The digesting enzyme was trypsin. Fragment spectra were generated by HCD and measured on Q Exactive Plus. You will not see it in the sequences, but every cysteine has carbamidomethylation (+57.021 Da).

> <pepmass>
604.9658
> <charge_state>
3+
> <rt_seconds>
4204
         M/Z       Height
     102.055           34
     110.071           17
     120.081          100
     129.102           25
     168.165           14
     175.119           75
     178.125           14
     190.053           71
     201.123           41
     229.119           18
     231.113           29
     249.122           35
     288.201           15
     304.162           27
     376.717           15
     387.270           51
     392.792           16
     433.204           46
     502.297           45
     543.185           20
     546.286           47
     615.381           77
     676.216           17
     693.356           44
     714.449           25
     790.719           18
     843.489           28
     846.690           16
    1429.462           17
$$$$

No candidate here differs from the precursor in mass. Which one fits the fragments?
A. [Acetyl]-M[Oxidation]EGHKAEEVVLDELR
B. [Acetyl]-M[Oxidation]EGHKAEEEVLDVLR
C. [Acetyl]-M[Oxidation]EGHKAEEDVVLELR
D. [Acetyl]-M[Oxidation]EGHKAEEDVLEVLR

Answer: B

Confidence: 99%
Fragment annotation:
102.055: E immonium
110.071: H immonium
175.119: y(1)+
190.053: b(1)+
201.123: int EV-CO
229.119: int EV
288.201: y(2)+
387.270: y(3)+
502.297: y(4)+
615.381: y(5)+
714.449: y(6)+
843.489: y(7)+